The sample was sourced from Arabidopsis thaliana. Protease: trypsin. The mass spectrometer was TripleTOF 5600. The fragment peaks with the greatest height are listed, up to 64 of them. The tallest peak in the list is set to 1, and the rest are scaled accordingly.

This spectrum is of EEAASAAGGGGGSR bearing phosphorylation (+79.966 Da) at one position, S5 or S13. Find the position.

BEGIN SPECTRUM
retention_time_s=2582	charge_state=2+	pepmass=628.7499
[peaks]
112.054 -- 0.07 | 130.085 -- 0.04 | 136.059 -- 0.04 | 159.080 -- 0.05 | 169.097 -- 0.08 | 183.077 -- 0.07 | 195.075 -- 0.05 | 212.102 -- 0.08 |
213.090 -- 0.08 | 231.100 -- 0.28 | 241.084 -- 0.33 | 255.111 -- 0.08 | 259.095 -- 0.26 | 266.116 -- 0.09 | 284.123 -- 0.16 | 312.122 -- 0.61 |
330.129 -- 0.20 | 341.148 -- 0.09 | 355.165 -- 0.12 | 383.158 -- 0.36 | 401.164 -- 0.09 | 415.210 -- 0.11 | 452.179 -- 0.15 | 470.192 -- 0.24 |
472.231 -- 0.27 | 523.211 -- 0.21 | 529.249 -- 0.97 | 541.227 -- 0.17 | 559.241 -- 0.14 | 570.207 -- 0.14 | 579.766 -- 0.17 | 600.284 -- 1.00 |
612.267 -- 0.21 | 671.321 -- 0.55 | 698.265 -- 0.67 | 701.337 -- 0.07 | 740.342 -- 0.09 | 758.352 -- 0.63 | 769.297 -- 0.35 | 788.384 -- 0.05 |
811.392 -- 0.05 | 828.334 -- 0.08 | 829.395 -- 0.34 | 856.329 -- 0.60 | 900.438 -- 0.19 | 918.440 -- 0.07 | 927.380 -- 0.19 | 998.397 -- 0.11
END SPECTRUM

S13 is the site: EEAASAAGGGGGS[+79.9663]R. Checked against b6 at 559.241, y8 at 698.265 and y9 at 769.297: S13 fits, no fit for S5.

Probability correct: 99%
Assignments: 231.100 [a2], 241.084 [b2-H2O], 259.095 [b2], 312.122 [b3-H2O], 330.129 [b3], 383.158 [b4-H2O], 401.164 [b4], 415.210 [y5-H3PO4], 470.192 [b5-H2O], 472.231 [y6-H3PO4], 529.249 [y7-H3PO4], 541.227 [b6-H2O], 559.241 [b6], 570.207 [y6], 579.766 [precursor-H3PO4++], 600.284 [y8-H3PO4], 612.267 [b7-H2O], 671.321 [y9-H3PO4], 698.265 [y8], 758.352 [y10-H3PO4], 769.297 [y9], 829.395 [y11-H3PO4], 856.329 [y10], 900.438 [y12-H3PO4], 927.380 [y11], 998.397 [y12]